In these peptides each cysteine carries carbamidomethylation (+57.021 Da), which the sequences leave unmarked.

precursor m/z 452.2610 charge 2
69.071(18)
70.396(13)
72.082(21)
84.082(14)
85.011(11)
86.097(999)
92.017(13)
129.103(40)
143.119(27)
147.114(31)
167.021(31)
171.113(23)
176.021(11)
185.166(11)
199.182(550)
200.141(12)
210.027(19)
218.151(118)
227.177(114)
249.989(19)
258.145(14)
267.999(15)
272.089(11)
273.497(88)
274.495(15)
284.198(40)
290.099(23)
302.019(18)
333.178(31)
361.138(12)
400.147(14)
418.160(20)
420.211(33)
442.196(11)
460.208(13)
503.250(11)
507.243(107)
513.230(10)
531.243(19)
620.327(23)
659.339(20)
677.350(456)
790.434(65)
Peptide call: IIGISSDAK
Est. probability: 0.99
Other candidates: none found
Formula: C39H70N10O14
Monoisotopic mass: 902.5073 Da
Matched intensity: 87%
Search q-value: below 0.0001
Residues the ladder does not order: none
Peak assignments:
imm. K-NH3 84.082
imm. L/I 86.097
y1-H2O 129.103
int. IG-CO 143.119
y1 147.114
int. IG 171.113
a2 199.182
y2-H2O 200.141
y2 218.151
b2 227.177
int. GIS 258.145
int. SSD-H2O 272.089
b3 284.198
int. SSD 290.099
y3 333.178
int. SSDA 361.138
y4 420.211
y5 507.243
y6 620.327
y7-H2O 659.339
y7 677.350
y8 790.434

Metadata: Digestion was done with trypsin. The instrument in this experiment was Q Exactive.